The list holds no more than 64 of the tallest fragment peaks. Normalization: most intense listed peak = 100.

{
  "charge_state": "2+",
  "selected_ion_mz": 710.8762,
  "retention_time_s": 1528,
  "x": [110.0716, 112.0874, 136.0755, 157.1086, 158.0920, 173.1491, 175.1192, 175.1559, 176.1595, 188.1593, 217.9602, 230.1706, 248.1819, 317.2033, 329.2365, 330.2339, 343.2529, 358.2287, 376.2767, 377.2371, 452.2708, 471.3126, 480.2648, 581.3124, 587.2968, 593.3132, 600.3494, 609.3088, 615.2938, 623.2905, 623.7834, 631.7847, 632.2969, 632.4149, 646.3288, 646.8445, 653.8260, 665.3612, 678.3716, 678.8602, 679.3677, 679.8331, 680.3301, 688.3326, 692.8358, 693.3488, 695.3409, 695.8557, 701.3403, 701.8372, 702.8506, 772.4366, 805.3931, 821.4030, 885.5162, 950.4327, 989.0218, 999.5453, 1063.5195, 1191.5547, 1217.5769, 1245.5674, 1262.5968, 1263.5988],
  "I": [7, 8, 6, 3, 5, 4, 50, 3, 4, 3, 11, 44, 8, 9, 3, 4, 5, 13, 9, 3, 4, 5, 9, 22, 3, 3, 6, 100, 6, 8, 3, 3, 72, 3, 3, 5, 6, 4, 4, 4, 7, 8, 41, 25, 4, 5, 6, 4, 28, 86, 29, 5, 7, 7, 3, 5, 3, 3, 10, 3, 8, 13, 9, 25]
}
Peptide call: [+229.1629]-QLEATLNSC[+57.0215]R [0.90]
Modified residues: a TMT 6/10/11-plex tag on the N-terminus and carbamidomethylation on C9
Formula: C55[13C]4H102N17[15N]O20S
Theoretical neutral mass: 1419.7343 Da
Error: +2.5 ppm
Matched intensity: 21%
Backbone bonds with an ion: 6 of 9
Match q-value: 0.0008
Protein's organism: Rattus norvegicus
Measured neutral mass: 1419.738 Da
Explained peaks: 112.09 = imm R-NH3, 157.11 = y1-H2O, 158.09 = y1-NH3, 175.12 = y1, 230.17 = tag ion, 330.23 = a1, 358.23 = b1, 471.31 = b2, 600.35 = b3, 772.44 = b5, 821.40 = y7, 885.52 = b6, 950.43 = y8, 1063.52 = y9

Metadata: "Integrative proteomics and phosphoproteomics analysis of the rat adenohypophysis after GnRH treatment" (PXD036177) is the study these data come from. Source species: Rattus norvegicus. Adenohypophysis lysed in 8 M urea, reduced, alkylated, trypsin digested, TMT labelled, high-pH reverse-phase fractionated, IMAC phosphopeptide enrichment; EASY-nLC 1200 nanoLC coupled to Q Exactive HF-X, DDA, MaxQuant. Experimental condition: material: adenohypophysis; multiplexed conditions: negative control and GnRH (gonadorelin) treated. Proteolytic enzyme: trypsin. Ions fragmented via HCD.